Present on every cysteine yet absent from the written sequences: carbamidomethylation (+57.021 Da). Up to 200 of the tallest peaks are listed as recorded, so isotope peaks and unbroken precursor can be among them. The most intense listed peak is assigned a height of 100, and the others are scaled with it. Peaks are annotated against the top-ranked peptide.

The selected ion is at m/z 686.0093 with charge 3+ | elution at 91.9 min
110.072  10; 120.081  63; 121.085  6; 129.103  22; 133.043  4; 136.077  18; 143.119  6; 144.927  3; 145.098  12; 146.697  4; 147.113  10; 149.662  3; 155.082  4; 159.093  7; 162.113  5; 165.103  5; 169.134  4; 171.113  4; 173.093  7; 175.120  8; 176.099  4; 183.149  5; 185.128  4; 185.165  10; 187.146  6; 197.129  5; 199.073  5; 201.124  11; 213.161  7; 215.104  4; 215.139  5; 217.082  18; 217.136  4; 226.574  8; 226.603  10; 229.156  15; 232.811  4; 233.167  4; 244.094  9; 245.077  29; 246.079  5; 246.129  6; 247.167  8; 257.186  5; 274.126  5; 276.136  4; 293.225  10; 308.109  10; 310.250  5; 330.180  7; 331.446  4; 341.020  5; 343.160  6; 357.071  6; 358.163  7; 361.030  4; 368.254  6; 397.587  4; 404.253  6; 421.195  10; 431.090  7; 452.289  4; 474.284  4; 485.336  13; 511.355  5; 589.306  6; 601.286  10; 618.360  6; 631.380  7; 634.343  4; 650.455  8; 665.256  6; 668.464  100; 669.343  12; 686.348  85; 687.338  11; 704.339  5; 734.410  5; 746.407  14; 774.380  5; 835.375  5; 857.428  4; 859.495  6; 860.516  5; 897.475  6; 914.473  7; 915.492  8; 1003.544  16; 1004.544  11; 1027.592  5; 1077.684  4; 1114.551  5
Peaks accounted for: y1 +K at 147.113 | y4 +GSL at 404.253 | y6 +NL at 631.380 | y7 +D at 746.407 | y8 +L at 859.495 | y10 +GS at 1003.544 | b2 +DE at 245.077 | b3 +I at 358.163 | b5 +FC at 665.256 | y1-H2O at 129.103 | y16-H2O++ at 897.475 | a2 at 217.082 | LDN internal at 343.160 | IFC internal at 421.195 | imm(F) at 120.081 | imm(C(cam)) at 133.043 | imm(F) 13C at 121.085 | b2 13C at 246.079 | y10 13C at 1004.544
Candidates: {"DEIFCLFQGSLDNLGSLK": "99%"}
PTMs: only the fixed ones
Elemental formula: C91H142N22O30S
Explained intensity: 28%
Backbone bonds with an ion: 9 of 17
Precursor neutral mass: 2055.006 Da

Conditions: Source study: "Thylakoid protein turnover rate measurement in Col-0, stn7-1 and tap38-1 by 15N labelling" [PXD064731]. The sample was sourced from Arabidopsis thaliana. Sample conditions: strain: Col-0; genotype: wild type; treatment: 15N metabolic labelling. The digestion used trypsin. Peptides were fragmented with HCD and the spectra were recorded on Orbitrap Exploris 240.